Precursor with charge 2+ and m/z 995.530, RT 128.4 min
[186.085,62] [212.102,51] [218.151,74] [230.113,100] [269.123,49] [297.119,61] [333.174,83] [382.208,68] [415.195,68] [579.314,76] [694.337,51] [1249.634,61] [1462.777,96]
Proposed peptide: TQGGAITLAALEVADFVDAK
Confidence: probable, 90%
Also possible: -
Theoretical neutral mass: 1989.0419 Da
Share of listed intensity explained: 79%
Cleavages seen: 7 of 19
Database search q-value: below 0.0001
Observed mass: 1989.045 Da
Order not fixed by the main ion series: T1-Q2, G3-A5, T7-A14, F16-V17, A19-K20
Fragment matches: internal QG = 186.085, b_2-18 = 212.102, y_2 = 218.151, b_2 = 230.113, b_3-18 = 269.123, y_3 = 333.174, b_5 = 415.195, y_5 = 579.314, y_6 = 694.337, y_14 = 1462.777

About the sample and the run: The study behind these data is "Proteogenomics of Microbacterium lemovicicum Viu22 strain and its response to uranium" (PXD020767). organism=Microbacterium sp. LEw-1055. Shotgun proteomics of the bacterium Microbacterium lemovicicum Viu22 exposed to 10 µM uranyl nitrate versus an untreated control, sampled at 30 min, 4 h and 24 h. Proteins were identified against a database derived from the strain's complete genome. Sample details: strain: Viu22. For digestion, trypsin was used. Instrument: Q Exactive HF.